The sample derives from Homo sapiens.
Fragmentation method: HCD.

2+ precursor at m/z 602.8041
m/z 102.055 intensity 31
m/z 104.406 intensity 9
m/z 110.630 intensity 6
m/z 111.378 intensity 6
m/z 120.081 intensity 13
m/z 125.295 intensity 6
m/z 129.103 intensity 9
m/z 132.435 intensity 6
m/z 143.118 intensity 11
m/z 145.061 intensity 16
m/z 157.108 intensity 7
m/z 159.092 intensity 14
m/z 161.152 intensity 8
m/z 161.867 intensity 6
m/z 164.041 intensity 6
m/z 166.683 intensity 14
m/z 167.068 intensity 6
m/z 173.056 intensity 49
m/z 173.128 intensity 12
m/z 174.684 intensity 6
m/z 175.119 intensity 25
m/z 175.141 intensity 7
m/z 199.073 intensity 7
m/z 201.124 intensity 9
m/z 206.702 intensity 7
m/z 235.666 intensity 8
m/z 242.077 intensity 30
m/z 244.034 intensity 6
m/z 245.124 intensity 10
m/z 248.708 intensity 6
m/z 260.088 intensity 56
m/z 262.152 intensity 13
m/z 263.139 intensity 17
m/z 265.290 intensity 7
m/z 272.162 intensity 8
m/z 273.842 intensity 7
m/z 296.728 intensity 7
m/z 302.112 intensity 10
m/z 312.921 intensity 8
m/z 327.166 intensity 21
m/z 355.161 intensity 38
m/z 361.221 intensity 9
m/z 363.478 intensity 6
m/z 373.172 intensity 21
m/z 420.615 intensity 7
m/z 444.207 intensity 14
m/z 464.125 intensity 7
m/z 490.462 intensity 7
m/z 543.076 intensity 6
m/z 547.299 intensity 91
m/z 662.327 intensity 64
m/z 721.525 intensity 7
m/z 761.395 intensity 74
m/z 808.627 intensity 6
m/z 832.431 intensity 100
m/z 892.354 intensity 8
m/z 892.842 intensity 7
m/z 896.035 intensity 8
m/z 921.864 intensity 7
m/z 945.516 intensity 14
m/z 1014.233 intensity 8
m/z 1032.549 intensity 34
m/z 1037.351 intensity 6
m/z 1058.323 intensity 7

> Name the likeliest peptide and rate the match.
(+43.01)-ESLAVDWVSR (confidence 99%)

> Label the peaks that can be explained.
175.12 y1, 262.15 y2, 361.22 y3, 547.30 y4, 662.33 y5, 761.40 y6, 832.43 y7, 945.52 y8, 1032.55 y9, 173.06 b1, 260.09 b2, 373.17 b3, 444.21 b4, 157.11 y1-H2O, 245.12 y2-NH3, 242.08 b2-H2O, 355.16 b3-H2O, 145.06 a1, 173.13 internal SL-CO, 201.12 internal SL, 272.16 internal SLA, 302.11 internal DW, 102.06 immonium E, 159.09 immonium W

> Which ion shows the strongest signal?
Assignment for m/z 832.431: y7, i.e. the last 7 residues (AVDWVSR), charge 1+.

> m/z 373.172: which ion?
Identity of m/z 373.172: b3 - the first 3 residues (ESL), charge 1+.

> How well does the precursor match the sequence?
Taking 602.8015 as the calculated m/z, the error equals +4.4 ppm.

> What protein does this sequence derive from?
Low-density lipoprotein receptor-related protein 2 (LRP2, P98164), residues 3273 to 3282.